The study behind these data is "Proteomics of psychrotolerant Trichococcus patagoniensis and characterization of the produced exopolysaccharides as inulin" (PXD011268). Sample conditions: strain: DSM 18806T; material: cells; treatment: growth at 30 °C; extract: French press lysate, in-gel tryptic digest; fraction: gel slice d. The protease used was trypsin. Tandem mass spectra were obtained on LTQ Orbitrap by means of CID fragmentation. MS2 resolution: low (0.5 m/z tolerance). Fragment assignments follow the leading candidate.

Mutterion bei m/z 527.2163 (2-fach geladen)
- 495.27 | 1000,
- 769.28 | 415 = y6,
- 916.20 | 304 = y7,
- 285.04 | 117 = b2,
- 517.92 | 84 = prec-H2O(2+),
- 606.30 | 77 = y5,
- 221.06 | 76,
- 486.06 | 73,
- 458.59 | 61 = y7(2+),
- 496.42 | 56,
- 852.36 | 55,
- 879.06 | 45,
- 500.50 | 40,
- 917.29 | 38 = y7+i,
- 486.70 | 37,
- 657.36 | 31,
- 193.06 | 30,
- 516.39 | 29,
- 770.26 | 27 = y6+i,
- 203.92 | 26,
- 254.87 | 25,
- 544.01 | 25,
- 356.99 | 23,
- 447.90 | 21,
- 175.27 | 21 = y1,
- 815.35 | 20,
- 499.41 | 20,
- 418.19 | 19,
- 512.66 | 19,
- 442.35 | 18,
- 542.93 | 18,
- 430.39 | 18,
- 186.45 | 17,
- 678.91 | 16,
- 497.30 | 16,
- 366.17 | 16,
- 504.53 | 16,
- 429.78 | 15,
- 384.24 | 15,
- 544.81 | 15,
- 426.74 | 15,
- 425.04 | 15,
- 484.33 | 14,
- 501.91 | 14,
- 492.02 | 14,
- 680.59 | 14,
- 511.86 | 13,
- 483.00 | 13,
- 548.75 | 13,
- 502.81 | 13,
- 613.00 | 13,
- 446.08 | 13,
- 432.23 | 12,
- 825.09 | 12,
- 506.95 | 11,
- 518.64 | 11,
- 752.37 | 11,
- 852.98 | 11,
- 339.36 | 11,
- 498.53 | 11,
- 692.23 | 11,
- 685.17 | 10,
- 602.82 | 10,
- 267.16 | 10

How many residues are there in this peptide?
It contains 8 residues.

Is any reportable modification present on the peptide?
Yes, list oxidation on M2.

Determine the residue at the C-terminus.
Arginine (R).

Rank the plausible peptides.
HM(+15.99)YGMNER (99%)

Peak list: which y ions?
y1, y5, y6 and y7.

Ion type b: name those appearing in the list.
b2.